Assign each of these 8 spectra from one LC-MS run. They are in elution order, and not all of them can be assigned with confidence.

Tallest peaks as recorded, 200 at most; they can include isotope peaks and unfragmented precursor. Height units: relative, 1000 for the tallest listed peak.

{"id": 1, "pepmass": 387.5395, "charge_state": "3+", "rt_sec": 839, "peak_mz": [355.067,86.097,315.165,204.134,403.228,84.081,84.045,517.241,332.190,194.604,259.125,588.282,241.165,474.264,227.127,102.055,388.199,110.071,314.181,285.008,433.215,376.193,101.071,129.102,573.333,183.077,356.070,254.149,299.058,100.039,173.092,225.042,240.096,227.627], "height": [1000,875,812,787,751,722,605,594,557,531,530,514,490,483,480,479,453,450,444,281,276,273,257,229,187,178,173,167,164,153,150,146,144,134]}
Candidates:
1) [Carbamidomethyl]-KAMEAVAAQGK	45%
2) K[Carbamidomethyl]AMEAVAAQGK	20%
3) KAM[Carbamidomethyl]EAVAAQGK	5%
These differ only in where the modification sits.
Peak identities for the first candidate:
m/z 204.134: y2 +GK
m/z 332.190: y3 +Q
m/z 403.228: y4 +A
m/z 474.264: y5 +A
m/z 573.333: y6 +V
m/z 194.604: b3^2 +[Carbamidomethyl]-KAM
m/z 517.241: b4 +E
m/z 259.125: b4^2
m/z 588.282: b5 +A
m/z 129.102: y1-18
m/z 315.165: y3-17
m/z 314.181: y7-17^2
m/z 84.045: imm. E-18
m/z 84.081: imm. K-17
m/z 101.071: imm. Q
m/z 102.055: imm. E

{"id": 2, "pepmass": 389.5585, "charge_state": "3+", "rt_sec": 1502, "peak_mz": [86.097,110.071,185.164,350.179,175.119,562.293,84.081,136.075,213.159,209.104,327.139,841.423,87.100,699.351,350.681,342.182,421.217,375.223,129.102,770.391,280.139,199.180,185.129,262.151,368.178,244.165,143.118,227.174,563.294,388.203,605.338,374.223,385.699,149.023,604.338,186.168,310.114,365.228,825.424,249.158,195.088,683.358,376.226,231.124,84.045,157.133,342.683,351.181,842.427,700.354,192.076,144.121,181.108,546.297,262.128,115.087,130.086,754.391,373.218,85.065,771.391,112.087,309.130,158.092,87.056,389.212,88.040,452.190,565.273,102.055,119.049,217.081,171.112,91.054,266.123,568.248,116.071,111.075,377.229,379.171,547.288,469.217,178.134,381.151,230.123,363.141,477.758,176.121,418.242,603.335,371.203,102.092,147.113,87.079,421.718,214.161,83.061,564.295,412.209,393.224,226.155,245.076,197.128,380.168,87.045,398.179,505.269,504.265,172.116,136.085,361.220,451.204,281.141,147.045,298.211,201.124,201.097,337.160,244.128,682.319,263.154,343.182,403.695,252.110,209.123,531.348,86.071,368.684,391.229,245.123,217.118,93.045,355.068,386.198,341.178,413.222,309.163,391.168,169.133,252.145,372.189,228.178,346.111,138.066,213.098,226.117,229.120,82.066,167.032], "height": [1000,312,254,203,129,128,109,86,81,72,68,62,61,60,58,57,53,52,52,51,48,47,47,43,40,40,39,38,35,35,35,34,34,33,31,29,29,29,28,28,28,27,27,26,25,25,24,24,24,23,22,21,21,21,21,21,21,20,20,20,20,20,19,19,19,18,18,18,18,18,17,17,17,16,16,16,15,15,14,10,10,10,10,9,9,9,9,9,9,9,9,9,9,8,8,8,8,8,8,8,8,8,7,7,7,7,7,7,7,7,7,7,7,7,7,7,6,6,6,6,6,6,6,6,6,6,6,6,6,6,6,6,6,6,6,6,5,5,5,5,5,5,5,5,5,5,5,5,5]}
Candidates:
1) VLIAAH[Oxidation]GNSLR	25%
2) VIIAAH[Oxidation]GNSLR	25%
Mass alone cannot separate the I and L versions.
Peak identities for the first candidate:
m/z 175.119: y1 +R
m/z 546.297: y5
m/z 699.351: y6 +H[Oxidation]
m/z 350.179: y6^2
m/z 770.391: y7 +A
m/z 385.699: y7^2
m/z 841.423: y8 +A
m/z 421.217: y8^2
m/z 477.758: y9^2 +I
m/z 213.159: b2 +VL
m/z 158.092: y1-17
m/z 682.319: y6-17
m/z 341.178: y6-18^2
m/z 412.209: y8-18^2
m/z 185.164: a2
m/z 157.133: int. IA-28
m/z 185.129: int. IA
m/z 199.180: int. LI-28
m/z 201.124: int. SL
m/z 227.174: int. LI
m/z 298.211: int. LIA
m/z 372.189: int. GNSL
m/z 86.097: imm. L/I
m/z 87.056: imm. N
m/z 110.071: imm. H
m/z 112.087: imm. R-17
m/z 111.075: imm. H 13C
m/z 176.121: y1 13C
m/z 186.168: a2 13C
m/z 214.161: b2 13C
m/z 228.178: int. LI 13C
m/z 350.681: y6^2 13C
m/z 351.181: y6^2 13C2
m/z 386.198: y7^2 13C
m/z 421.718: y8^2 13C
m/z 700.354: y6 13C
m/z 771.391: y7 13C
m/z 842.427: y8 13C

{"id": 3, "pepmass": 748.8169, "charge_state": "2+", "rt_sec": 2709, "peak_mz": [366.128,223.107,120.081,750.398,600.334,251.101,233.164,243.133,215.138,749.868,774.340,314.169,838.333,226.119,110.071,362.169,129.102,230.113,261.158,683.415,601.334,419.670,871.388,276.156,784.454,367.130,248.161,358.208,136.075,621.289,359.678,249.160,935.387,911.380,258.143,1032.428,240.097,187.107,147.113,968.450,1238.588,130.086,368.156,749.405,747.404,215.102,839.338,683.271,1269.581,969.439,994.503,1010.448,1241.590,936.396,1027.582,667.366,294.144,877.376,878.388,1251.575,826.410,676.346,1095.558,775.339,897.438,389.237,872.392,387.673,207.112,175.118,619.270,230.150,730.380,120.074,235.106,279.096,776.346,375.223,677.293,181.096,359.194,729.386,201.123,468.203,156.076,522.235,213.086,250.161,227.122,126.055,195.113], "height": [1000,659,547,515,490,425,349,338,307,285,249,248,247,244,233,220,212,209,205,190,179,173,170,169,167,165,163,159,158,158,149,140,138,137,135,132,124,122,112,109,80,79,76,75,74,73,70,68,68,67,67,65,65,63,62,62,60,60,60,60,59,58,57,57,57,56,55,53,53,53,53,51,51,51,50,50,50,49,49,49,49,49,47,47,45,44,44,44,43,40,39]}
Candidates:
1) SYDVPPPPM[Oxidation]EPDH	95%
Peak identities:
m/z 156.076: y1 +H
m/z 368.156: y3 +PD
m/z 838.333: y7
m/z 419.670: y7^2
m/z 935.387: y8 +P
m/z 468.203: y8^2
m/z 1032.428: y9 +P
m/z 251.101: b2 +SY
m/z 366.128: b3 +D
m/z 774.340: y7-64
m/z 387.673: y7-64^2
m/z 871.388: y8-64
m/z 223.107: a2
m/z 683.271: int. PPM[Oxidation]EPD
m/z 110.071: imm. H
m/z 136.075: imm. Y
m/z 367.130: b3 13C
m/z 775.339: y7-64 13C
m/z 776.346: y7-64 13C2
m/z 839.338: y7 13C
m/z 872.392: y8-64 13C
m/z 936.396: y8 13C

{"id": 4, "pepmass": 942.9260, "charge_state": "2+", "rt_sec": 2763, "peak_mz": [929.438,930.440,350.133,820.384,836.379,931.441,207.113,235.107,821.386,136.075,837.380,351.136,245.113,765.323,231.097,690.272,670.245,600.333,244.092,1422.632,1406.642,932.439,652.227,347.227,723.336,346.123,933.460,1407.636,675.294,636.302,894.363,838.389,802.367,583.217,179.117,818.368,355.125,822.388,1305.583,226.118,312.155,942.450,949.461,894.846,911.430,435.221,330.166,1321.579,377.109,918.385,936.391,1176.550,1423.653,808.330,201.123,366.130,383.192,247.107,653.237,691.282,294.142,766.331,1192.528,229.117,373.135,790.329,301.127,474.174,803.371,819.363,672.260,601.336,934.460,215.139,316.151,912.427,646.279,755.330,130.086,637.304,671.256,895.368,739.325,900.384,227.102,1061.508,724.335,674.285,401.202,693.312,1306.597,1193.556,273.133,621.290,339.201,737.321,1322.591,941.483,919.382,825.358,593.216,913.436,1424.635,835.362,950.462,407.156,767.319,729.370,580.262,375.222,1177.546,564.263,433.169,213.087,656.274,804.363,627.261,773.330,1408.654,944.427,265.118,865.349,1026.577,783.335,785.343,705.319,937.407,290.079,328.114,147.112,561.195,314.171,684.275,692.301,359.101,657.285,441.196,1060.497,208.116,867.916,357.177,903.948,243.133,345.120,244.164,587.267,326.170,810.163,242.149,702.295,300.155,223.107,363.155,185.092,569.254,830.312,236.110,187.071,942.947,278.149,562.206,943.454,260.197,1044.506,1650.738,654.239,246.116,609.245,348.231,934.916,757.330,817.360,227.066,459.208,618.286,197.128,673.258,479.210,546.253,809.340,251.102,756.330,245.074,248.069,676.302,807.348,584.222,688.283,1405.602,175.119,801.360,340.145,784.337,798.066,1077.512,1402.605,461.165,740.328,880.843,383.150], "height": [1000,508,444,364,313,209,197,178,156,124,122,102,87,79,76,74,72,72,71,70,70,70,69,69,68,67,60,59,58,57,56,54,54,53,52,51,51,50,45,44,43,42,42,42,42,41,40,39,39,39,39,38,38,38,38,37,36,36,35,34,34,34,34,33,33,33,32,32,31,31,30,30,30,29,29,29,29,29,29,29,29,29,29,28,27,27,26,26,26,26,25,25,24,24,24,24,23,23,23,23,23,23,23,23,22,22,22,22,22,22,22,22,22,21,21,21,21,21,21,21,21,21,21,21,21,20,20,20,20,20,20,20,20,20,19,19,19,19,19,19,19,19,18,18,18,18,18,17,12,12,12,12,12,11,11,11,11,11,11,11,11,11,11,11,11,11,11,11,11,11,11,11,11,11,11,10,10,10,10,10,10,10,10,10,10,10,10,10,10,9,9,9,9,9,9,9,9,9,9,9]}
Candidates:
1) YADLTEDQLP[Oxidation]SC[Carbamidomethyl]ESLK	70%
Peak identities:
m/z 147.112: y1 +K
m/z 260.197: y2 +L
m/z 347.227: y3 +S
m/z 636.302: y5 +C[Carbamidomethyl]E
m/z 723.336: y6 +S
m/z 836.379: y7 +P[Oxidation]
m/z 949.461: y8 +L
m/z 1077.512: y9 +Q
m/z 1192.528: y10 +D
m/z 1321.579: y11 +E
m/z 1422.632: y12 +T
m/z 1650.738: y14 +DL
m/z 235.107: b2 +YA
m/z 350.133: b3 +D
m/z 564.263: b5 +LT
m/z 693.312: b6 +E
m/z 808.330: b7 +D
m/z 936.391: b8 +Q
m/z 130.086: y1-17
m/z 618.286: y5-18
m/z 705.319: y6-18
m/z 818.368: y7-18
m/z 1060.497: y9-17
m/z 1405.602: y12-17
m/z 817.360: y14-17^2
m/z 546.253: b5-18
m/z 675.294: b6-18
m/z 790.329: b7-18
m/z 918.385: b8-18
m/z 207.113: a2
m/z 300.155: int. ADL
m/z 312.155: int. DLT-18
m/z 314.171: int. LP[Oxidation]S
m/z 328.114: int. TED-18
m/z 330.166: int. DLT
m/z 346.123: int. TED
m/z 355.125: int. EDQ-18
m/z 357.177: int. DQL
m/z 359.101: int. SC[Carbamidomethyl]E-18
m/z 373.135: int. EDQ
m/z 377.109: int. SC[Carbamidomethyl]E
m/z 401.202: int. ADLT
m/z 459.208: int. DLTE
m/z 690.272: int. P[Oxidation]SC[Carbamidomethyl]ESL
m/z 136.075: imm. Y
m/z 208.116: a2 13C
m/z 236.110: b2 13C
m/z 348.231: y3 13C
m/z 351.136: b3 13C
m/z 637.304: y5 13C
m/z 676.302: b6-18 13C
m/z 724.335: y6 13C
m/z 809.340: b7 13C
m/z 837.380: y7 13C
m/z 838.389: y7 13C2
m/z 919.382: b8-18 13C
m/z 950.462: y8 13C
m/z 1322.591: y11 13C

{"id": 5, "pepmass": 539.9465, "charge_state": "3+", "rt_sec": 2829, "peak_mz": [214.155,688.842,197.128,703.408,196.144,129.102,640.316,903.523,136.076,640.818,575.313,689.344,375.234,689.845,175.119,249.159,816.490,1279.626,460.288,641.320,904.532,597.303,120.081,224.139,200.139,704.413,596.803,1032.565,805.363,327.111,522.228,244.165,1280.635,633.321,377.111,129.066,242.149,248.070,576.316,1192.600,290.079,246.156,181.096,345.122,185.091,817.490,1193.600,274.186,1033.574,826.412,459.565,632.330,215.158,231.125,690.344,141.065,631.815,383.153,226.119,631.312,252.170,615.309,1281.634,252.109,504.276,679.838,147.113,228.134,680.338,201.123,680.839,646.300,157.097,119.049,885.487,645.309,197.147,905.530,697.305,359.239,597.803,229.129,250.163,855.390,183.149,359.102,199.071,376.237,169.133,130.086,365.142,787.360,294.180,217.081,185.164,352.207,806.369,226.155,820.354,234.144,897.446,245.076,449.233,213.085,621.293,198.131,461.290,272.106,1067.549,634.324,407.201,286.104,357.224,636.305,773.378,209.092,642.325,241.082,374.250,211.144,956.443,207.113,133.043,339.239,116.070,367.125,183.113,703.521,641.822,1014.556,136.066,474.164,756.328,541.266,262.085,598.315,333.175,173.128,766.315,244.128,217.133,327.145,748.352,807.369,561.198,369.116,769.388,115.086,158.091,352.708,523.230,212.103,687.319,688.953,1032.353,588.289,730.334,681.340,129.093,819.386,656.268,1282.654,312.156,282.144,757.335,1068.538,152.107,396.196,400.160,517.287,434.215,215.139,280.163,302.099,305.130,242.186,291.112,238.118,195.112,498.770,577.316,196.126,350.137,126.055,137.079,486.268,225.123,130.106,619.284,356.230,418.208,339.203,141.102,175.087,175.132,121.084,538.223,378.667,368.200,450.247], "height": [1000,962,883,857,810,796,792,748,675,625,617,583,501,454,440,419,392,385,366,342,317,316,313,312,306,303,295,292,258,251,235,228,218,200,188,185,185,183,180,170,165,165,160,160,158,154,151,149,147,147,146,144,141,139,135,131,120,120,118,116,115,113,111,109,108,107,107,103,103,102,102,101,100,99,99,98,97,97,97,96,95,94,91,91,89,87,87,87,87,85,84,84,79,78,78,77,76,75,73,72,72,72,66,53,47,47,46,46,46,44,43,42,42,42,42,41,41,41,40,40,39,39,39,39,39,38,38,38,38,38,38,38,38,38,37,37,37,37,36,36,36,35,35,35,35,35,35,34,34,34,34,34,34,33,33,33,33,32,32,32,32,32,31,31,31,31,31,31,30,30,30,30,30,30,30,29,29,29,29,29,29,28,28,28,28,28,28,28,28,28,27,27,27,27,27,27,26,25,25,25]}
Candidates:
1) QLPSC[Carbamidomethyl]ESLKDTIAR	99%
Peak identities:
m/z 175.119: y1 +R
m/z 246.156: y2 +A
m/z 359.239: y3 +I
m/z 460.288: y4 +T
m/z 575.313: y5 +D
m/z 703.408: y6 +K
m/z 352.207: y6^2
m/z 816.490: y7 +L
m/z 903.523: y8 +S
m/z 1032.565: y9 +E
m/z 1192.600: y10 +C[Carbamidomethyl]
m/z 596.803: y10^2
m/z 1279.626: y11 +S
m/z 640.316: y11^2
m/z 688.842: y12^2 +P
m/z 459.565: y12^3
m/z 242.149: b2 +QL
m/z 339.203: b3 +P
m/z 158.091: y1-17
m/z 229.129: y2-17
m/z 1014.556: y9-18
m/z 588.289: y10-17^2
m/z 631.312: y11-18^2
m/z 679.838: y12-18^2
m/z 224.139: b2-18
m/z 225.123: b2-17
m/z 621.293: b11-18^2
m/z 214.155: a2
m/z 157.097: int. PS-28
m/z 173.128: int. SL-28
m/z 183.113: int. SL-18
m/z 183.149: int. LP-28
m/z 185.091: int. PS
m/z 197.128: int. TI-18
m/z 199.071: int. ES-18
m/z 201.123: int. SL
m/z 211.144: int. LP
m/z 215.139: int. TI
m/z 217.081: int. ES
m/z 242.186: int. LK
m/z 244.128: int. KD
m/z 248.070: int. SC[Carbamidomethyl]
m/z 262.085: int. C[Carbamidomethyl]E-28
m/z 290.079: int. C[Carbamidomethyl]E
m/z 327.111: int. PSC[Carbamidomethyl]-18
m/z 345.122: int. PSC[Carbamidomethyl]
m/z 359.102: int. SC[Carbamidomethyl]E-18
m/z 377.111: int. SC[Carbamidomethyl]E
m/z 474.164: int. PSC[Carbamidomethyl]E
m/z 561.198: int. PSC[Carbamidomethyl]ES
m/z 133.043: imm. C(cam)
m/z 198.131: int. TI-18 13C
m/z 215.158: a2 13C
m/z 352.708: y6^2 13C
m/z 461.290: y4 13C
m/z 576.316: y5 13C
m/z 577.316: y5 13C2
m/z 597.303: y10^2 13C
m/z 597.803: y10^2 13C2
m/z 631.815: y11-18^2 13C
m/z 640.818: y11^2 13C
m/z 641.320: y11^2 13C2
m/z 641.822: y11^2 13C3
m/z 680.338: y12-18^2 13C
m/z 680.839: y12-18^2 13C2
m/z 681.340: y12-18^2 13C3
m/z 689.344: y12^2 13C
m/z 689.845: y12^2 13C2
m/z 690.344: y12^2 13C3
m/z 704.413: y6 13C
m/z 817.490: y7 13C
m/z 904.532: y8 13C
m/z 905.530: y8 13C2
m/z 1033.574: y9 13C
m/z 1193.600: y10 13C
m/z 1280.635: y11 13C
m/z 1281.634: y11 13C2

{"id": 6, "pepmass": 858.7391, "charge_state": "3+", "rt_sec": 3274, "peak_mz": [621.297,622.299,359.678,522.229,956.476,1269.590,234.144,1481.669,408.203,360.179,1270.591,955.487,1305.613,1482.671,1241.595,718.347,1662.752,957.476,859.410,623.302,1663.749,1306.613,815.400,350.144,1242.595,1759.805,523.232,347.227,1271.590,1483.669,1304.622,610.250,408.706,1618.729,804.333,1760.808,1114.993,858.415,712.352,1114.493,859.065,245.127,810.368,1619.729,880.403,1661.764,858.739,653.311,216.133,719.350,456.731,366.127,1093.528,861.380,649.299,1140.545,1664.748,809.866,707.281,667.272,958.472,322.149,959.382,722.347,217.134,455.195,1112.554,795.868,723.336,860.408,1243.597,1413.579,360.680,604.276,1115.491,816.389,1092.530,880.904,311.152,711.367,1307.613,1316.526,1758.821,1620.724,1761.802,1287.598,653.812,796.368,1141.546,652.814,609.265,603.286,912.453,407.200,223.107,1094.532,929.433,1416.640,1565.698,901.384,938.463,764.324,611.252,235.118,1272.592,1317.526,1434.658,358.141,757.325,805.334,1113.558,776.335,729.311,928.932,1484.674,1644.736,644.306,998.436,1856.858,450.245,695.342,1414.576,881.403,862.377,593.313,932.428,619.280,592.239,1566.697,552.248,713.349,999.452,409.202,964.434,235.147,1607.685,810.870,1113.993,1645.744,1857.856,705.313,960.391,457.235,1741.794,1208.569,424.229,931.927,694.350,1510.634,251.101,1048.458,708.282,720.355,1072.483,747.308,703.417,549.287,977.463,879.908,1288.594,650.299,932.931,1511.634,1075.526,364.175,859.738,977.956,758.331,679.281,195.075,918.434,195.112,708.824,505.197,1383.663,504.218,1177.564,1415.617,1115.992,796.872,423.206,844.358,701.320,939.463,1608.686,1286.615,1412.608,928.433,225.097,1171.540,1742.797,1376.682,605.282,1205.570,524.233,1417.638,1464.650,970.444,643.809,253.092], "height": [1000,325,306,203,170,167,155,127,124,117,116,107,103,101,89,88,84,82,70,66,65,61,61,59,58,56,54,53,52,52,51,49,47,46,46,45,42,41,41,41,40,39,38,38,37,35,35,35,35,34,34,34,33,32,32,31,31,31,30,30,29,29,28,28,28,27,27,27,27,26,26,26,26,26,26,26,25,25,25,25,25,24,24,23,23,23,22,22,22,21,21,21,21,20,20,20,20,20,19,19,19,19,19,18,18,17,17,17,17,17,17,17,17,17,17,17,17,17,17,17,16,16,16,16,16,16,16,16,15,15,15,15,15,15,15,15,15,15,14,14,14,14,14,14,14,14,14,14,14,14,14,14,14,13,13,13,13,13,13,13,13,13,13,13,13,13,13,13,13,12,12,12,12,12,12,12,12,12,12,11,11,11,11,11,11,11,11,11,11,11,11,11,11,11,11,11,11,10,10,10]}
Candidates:
1) RSYDVPPPPMEPDHPFYSN[Deamidated]ISK	98%
Peak identities:
m/z 234.144: y2 +SK
m/z 347.227: y3 +I
m/z 549.287: y5 +SN[Deamidated]
m/z 712.352: y6 +Y
m/z 956.476: y8 +PF
m/z 1093.528: y9 +H
m/z 1208.569: y10 +D
m/z 1305.613: y11 +P
m/z 653.311: y11^2
m/z 1434.658: y12 +E
m/z 1565.698: y13 +M
m/z 1662.752: y14 +P
m/z 1759.805: y15 +P
m/z 880.403: y15^2
m/z 1856.858: y16 +P
m/z 928.932: y16^2
m/z 977.463: y17^2 +P
m/z 723.336: y19^3 +DV
m/z 407.200: b3 +RSY
m/z 522.229: b4 +D
m/z 621.297: b5 +V
m/z 311.152: b5^2
m/z 718.347: b6 +P
m/z 359.678: b6^2
m/z 815.400: b7 +P
m/z 408.203: b7^2
m/z 912.453: b8 +P
m/z 456.731: b8^2
m/z 1140.545: b10 +PM
m/z 1269.590: b11 +E
m/z 1481.669: b13 +PD
m/z 1618.729: b14 +H
m/z 809.866: b14^2
m/z 931.927: b16^2 +PF
m/z 1114.493: b19^2 +YSN[Deamidated]
m/z 216.133: y2-18
m/z 694.350: y6-18
m/z 938.463: y8-18
m/z 1075.526: y9-18
m/z 1287.598: y11-18
m/z 644.306: y11-18^2
m/z 1416.640: y12-18
m/z 708.824: y12-18^2
m/z 1644.736: y14-18
m/z 1741.794: y15-18
m/z 504.218: b4-18
m/z 505.197: b4-17
m/z 603.286: b5-18
m/z 604.276: b5-17
m/z 701.320: b6-17
m/z 1464.650: b13-17
m/z 1048.458: b18-17^2
m/z 1112.554: a10
m/z 1241.595: a11
m/z 858.739: precursor^3
m/z 195.112: int. PP
m/z 217.134: int. PF-28
m/z 223.107: int. SY-28
m/z 225.097: int. DH-28
m/z 235.118: int. HP
m/z 245.127: int. PF
m/z 251.101: int. SY
m/z 253.092: int. DH
m/z 350.144: int. PDH
m/z 358.141: int. PME
m/z 366.127: int. SYD
m/z 423.206: int. PPPM
m/z 455.195: int. PPME
m/z 552.248: int. PPPME
m/z 610.250: int. PFYSN[Deamidated]
m/z 649.299: int. PPPPME
m/z 667.272: int. PPMEPD
m/z 707.281: int. PMEPDH
m/z 757.325: int. PDHPFY
m/z 235.147: y2 13C
m/z 360.179: b6^2 13C
m/z 360.680: b6^2 13C2
m/z 408.706: b7^2 13C
m/z 457.235: b8^2 13C
m/z 523.232: b4 13C
m/z 524.233: b4 13C2
m/z 605.282: b5-17 13C
m/z 611.252: int. PFYSN[Deamidated] 13C
m/z 622.299: b5 13C
m/z 623.302: b5 13C2
m/z 650.299: int. PPPPME 13C
m/z 653.812: y11^2 13C
m/z 708.282: int. PMEPDH 13C
m/z 713.349: y6 13C
m/z 719.350: b6 13C
m/z 720.355: b6 13C2
m/z 758.331: int. PDHPFY 13C
m/z 810.368: b14^2 13C
m/z 810.870: b14^2 13C2
m/z 880.904: y15^2 13C
m/z 881.403: y15^2 13C2
m/z 929.433: y16^2 13C
m/z 932.428: b16^2 13C
m/z 932.931: b16^2 13C2
m/z 939.463: y8-18 13C
m/z 957.476: y8 13C
m/z 958.472: y8 13C2
m/z 1094.532: y9 13C
m/z 1113.558: a10 13C
m/z 1114.993: b19^2 13C
m/z 1115.491: b19^2 13C2
m/z 1115.992: b19^2 13C3
m/z 1141.546: b10 13C
m/z 1242.595: a11 13C
m/z 1243.597: a11 13C2
m/z 1270.591: b11 13C
m/z 1271.590: b11 13C2
m/z 1272.592: b11 13C3
m/z 1288.594: y11-18 13C
m/z 1306.613: y11 13C
m/z 1307.613: y11 13C2
m/z 1417.638: y12-18 13C
m/z 1482.671: b13 13C
m/z 1483.669: b13 13C2
m/z 1484.674: b13 13C3
m/z 1566.697: y13 13C
m/z 1619.729: b14 13C
m/z 1620.724: b14 13C2
m/z 1645.744: y14-18 13C
m/z 1663.749: y14 13C
m/z 1664.748: y14 13C2
m/z 1742.797: y15-18 13C
m/z 1760.808: y15 13C
m/z 1761.802: y15 13C2
m/z 1857.856: y16 13C

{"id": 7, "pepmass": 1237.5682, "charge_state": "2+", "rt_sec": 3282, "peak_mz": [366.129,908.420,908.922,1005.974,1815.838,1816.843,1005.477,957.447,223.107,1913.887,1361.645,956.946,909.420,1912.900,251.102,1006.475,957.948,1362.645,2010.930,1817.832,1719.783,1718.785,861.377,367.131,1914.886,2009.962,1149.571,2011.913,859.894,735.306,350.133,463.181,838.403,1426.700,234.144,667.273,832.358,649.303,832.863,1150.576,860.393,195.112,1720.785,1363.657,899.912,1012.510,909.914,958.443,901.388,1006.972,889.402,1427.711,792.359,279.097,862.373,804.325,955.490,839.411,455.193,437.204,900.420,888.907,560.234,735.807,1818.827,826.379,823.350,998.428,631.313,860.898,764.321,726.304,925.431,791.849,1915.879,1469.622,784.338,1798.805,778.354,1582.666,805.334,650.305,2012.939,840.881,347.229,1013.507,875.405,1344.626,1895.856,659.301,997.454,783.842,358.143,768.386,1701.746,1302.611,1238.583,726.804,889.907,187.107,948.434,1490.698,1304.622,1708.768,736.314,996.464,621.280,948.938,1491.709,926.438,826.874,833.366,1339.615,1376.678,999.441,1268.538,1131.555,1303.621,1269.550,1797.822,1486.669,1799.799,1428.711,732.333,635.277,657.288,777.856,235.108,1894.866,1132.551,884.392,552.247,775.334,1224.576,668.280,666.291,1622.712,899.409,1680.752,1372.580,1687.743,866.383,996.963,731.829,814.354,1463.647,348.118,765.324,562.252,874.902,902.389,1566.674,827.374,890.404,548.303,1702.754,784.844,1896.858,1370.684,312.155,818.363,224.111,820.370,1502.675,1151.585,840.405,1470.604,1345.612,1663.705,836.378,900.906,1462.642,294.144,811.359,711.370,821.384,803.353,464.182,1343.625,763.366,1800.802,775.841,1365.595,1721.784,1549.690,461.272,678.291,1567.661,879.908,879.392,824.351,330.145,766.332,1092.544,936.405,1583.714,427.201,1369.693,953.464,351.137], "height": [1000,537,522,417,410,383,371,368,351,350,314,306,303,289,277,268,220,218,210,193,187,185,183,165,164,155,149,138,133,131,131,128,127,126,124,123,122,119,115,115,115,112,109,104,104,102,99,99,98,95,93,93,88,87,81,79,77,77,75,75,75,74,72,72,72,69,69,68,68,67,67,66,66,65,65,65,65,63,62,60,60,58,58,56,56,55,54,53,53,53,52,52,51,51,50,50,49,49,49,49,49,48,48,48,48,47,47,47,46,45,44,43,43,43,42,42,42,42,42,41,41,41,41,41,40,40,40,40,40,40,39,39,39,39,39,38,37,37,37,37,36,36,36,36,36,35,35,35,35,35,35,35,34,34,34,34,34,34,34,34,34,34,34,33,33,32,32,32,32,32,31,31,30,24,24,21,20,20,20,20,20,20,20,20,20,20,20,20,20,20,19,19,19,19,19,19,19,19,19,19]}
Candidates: unassigned

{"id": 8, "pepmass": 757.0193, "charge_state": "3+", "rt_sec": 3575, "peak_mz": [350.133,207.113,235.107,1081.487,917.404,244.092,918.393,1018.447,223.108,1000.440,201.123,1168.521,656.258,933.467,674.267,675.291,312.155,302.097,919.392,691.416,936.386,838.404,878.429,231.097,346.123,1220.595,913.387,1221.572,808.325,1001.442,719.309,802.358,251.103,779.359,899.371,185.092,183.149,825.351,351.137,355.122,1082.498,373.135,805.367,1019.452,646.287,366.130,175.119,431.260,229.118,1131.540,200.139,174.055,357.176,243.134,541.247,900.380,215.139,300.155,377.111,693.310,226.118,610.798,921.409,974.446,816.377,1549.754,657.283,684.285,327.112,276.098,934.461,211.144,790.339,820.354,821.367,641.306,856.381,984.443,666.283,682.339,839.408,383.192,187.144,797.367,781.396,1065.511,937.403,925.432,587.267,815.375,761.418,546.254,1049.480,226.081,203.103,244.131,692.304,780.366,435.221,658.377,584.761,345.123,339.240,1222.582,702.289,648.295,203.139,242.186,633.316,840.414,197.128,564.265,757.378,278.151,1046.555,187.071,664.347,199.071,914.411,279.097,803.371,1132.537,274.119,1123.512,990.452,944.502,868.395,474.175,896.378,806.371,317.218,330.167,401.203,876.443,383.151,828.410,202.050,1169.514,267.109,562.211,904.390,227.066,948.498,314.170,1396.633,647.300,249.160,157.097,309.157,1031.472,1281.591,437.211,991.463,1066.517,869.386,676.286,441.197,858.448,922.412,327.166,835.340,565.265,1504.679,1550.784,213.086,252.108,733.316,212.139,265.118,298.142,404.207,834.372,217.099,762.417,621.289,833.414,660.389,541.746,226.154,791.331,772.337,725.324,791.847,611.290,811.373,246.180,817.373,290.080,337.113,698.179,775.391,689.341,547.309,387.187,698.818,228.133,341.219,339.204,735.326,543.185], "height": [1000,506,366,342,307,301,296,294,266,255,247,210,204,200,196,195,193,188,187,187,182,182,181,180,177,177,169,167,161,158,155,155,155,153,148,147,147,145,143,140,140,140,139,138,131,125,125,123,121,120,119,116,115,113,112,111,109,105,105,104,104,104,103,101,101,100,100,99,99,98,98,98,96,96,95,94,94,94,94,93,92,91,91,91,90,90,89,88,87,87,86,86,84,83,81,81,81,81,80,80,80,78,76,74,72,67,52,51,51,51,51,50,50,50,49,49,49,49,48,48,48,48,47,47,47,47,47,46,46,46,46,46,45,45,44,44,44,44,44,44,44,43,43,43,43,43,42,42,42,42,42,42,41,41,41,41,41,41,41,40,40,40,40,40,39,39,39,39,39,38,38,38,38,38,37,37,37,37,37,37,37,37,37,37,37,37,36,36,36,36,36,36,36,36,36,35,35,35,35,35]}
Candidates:
1) YADLTEDQLPSC[Carbamidomethyl]ESLKDTIA	90%
Peak identities:
m/z 203.139: y2 +IA
m/z 547.309: y5 +KDT
m/z 660.389: y6 +L
m/z 1123.512: y10
m/z 1220.595: y11 +P
m/z 610.798: y11^2
m/z 235.107: b2 +YA
m/z 350.133: b3 +D
m/z 564.265: b5 +LT
m/z 693.310: b6 +E
m/z 808.325: b7 +D
m/z 936.386: b8 +Q
m/z 1049.480: b9 +L
m/z 401.203: y4-18
m/z 858.448: y8-18
m/z 217.099: b2-18
m/z 546.254: b5-18
m/z 675.291: b6-18
m/z 918.393: b8-18
m/z 1031.472: b9-18
m/z 917.404: b16-17^2
m/z 974.446: b17-18^2
m/z 1081.487: b19-18^2
m/z 207.113: a2
m/z 300.155: int. ADL
m/z 312.155: int. DLT-18
m/z 327.112: int. PSC[Carbamidomethyl]-18
m/z 330.167: int. DLT
m/z 339.204: int. QLP
m/z 345.123: int. PSC[Carbamidomethyl]
m/z 346.123: int. TED
m/z 355.122: int. EDQ-18
m/z 357.176: int. DQL
m/z 373.135: int. EDQ
m/z 377.111: int. SC[Carbamidomethyl]E
m/z 351.137: b3 13C
m/z 919.392: b8-18 13C

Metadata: The biological material was derived from Homo sapiens. Sample details: strain: A549; material: cells; extract: PGAM1 immunoprecipitate, in-gel digest. Digestion was done with trypsin. Instrument: Q Exactive HF, HCD.